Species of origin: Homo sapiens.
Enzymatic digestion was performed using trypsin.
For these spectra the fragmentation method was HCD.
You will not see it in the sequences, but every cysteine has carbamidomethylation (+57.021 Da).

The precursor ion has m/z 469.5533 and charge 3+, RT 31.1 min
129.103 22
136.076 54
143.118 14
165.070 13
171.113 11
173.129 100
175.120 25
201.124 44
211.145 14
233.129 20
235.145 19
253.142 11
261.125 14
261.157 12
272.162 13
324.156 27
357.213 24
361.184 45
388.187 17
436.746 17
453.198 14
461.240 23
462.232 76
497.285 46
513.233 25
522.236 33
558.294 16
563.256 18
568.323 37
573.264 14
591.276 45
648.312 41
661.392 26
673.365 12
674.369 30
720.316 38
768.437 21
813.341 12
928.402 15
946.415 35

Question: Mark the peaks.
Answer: y1+ +R = 175.120; y3+ +GE = 361.184; y4+ +T = 462.232; y5+ +E = 591.276; y6+ +E = 720.316; y8+ +PE = 946.415; y9++ +P = 522.236; b2+ +TV = 201.124; b4+ +YP = 461.240; b5+ +P = 558.294; y5-H2O+ = 573.264; y8-H2O+ = 928.402; y9-H2O++ = 513.233; a2+ = 173.129; YP-CO internal = 233.129; YP internal = 261.125; PPE internal = 324.156; PPEE internal = 453.198; imm(Y) = 136.076

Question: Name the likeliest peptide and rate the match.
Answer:
* TVYPPEEETGER (confidence 99%)

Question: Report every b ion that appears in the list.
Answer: b2, b4 and b5.

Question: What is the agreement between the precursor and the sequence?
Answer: Computed m/z 469.5527, giving +1.4 ppm error.

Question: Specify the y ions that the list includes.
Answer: y1, y3, y4, y5, y6, y8 and y9.